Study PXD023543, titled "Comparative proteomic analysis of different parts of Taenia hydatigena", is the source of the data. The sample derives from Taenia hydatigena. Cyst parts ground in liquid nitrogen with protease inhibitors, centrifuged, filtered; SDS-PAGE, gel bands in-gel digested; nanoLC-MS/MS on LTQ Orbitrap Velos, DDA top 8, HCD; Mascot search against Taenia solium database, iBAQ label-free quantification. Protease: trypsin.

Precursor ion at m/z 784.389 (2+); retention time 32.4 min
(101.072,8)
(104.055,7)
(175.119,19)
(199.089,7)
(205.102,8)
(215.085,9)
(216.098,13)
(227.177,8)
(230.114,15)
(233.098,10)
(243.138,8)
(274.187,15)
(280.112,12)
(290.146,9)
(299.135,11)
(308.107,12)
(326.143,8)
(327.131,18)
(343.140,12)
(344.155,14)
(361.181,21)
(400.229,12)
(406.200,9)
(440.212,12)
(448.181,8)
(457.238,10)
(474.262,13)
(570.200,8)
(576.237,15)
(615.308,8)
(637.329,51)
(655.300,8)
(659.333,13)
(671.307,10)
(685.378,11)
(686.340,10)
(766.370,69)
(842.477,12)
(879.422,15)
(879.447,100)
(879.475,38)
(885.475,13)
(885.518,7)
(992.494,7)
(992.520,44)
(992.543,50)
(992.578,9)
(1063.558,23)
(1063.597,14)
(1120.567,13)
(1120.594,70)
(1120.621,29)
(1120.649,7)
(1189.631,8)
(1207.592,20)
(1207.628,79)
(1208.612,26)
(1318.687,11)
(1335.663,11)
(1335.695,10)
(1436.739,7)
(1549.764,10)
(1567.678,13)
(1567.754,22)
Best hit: MTQSGAILEYIADR (99%)
PTMs: none
Elemental formula: C67H110N18O23S
Calculated mass: 1566.7712 Da
Cleavages seen: 13 of 13
Stretches of unproven order: none
What each peak is:
m/z 879.447: y(7)
m/z 1207.628: y(11)
m/z 1120.594: y(10)
m/z 766.370: y(6)
m/z 637.329: y(5)
m/z 992.543: y(8)
m/z 361.181: y(3)
m/z 1207.592: b(11)
m/z 175.119: y(1)
m/z 576.237: b(6)
m/z 230.114: int. TQ
m/z 344.155: y(3)-NH3
m/z 1063.597: y(9)
m/z 474.262: y(4)
m/z 659.333: y(12)-H2O++
m/z 216.098: int. QS
m/z 343.140: b(3)-H2O
m/z 1318.687: y(12)-NH3
m/z 457.238: y(4)-NH3
m/z 1335.695: y(12)
m/z 233.098: b(2)
m/z 671.307: b(7)-H2O
m/z 215.085: b(2)-H2O
m/z 290.146: y(2)
m/z 448.181: b(4)
m/z 1189.631: y(11)-H2O
m/z 227.177: int. IL
m/z 205.102: a(2)
m/z 1436.739: y(13)
m/z 104.055: immonium M